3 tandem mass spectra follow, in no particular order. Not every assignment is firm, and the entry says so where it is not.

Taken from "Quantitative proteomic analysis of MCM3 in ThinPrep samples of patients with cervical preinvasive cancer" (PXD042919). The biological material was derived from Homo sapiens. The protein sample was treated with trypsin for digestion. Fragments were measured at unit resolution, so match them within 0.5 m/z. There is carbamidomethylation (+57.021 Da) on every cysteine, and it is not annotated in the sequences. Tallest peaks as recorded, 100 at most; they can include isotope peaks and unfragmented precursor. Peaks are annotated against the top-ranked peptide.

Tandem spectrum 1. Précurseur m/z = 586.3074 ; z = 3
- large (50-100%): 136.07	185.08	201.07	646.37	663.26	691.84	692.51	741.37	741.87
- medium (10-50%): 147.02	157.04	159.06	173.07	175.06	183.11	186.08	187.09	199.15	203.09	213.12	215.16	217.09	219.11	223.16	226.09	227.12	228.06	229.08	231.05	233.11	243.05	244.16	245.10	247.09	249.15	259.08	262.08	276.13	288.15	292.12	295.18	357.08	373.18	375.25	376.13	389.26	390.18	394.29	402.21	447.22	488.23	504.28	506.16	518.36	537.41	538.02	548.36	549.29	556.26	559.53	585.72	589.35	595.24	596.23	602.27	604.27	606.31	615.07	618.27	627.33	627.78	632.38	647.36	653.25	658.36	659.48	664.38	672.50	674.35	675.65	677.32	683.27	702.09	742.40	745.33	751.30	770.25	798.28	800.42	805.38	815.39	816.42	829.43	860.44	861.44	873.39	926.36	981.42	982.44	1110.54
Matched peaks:
* 175.06 = y(1) +R
* 288.15 = y(2) +L
* 389.26 = y(3) +T
* 504.28 = y(4) +D
* 632.38 = y(5) +K
* 745.33 = y(6) +L
* 860.44 = y(7) +D
* 1110.54 = y(9) +SY
* 691.84 = y(11)++ +E(+14.02)E
* 741.37 = y(12)++ +V
* 805.38 = y(13)++ +K
* 537.41 = y(13)+++
* 276.13 = b(2) +FK
* 375.25 = b(3) +V
* 518.36 = b(4) +E(+14.02)
* 627.33 = b(10)++
* 157.04 = y(1)-H2O
* 136.07 = Y immonium
Best candidate: FKVE(+14.02)ESYDLKDTLR, 50%; else FKVEE(+14.02)SYDLKDTLR, 35%
The site of the modification is ambiguous.

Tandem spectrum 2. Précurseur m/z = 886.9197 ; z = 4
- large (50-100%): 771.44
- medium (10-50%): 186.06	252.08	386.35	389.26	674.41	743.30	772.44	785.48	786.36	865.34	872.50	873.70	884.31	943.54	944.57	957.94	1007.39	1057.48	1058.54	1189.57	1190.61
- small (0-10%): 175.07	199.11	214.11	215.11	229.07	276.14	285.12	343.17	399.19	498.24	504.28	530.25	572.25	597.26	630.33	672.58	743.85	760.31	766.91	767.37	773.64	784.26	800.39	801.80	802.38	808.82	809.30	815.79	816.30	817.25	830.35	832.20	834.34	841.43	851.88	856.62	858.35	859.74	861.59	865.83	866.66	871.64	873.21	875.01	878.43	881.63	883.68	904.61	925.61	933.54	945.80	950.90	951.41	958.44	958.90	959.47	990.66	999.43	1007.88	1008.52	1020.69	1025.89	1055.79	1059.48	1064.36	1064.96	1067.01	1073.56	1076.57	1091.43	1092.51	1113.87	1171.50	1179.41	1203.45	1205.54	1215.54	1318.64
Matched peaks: nothing assigned
Best candidate: unassigned

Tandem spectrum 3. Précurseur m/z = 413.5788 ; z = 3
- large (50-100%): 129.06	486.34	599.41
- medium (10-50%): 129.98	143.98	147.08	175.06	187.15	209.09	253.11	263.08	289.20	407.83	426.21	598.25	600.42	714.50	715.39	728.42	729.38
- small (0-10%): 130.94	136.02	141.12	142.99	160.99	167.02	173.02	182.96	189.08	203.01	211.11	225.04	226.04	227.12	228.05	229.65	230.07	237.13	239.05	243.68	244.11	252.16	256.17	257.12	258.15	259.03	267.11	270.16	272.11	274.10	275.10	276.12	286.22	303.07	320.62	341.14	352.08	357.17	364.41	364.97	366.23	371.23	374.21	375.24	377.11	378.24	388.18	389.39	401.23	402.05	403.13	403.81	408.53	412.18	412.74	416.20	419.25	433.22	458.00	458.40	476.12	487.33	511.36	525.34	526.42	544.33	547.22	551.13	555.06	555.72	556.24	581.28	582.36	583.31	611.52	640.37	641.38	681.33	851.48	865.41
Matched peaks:
* 147.08 = y(1) +K
* 289.20 = y(2) +K(+14.02)
* 525.34 = y(4) +HV
* 640.37 = y(5) +D
* 320.62 = y(5)++
* 270.16 = b(2) +LR
* 357.17 = b(3) +S
* 486.34 = b(4) +E
* 599.41 = b(5) +I
* 714.50 = b(6) +D
* 851.48 = b(7) +H
* 426.21 = b(7)++
* 129.06 = y(1)-H2O
* 253.11 = b(2)-NH3
* 407.83 = p-H2O+++
* 487.33 = b(4) 13C
* 600.42 = b(5) 13C
* 715.39 = b(6) 13C
Best candidate: LRSEIDHVK(+14.02)K, 60%; else LRSEID(+14.02)HVKK, 25%
The site of the modification is ambiguous.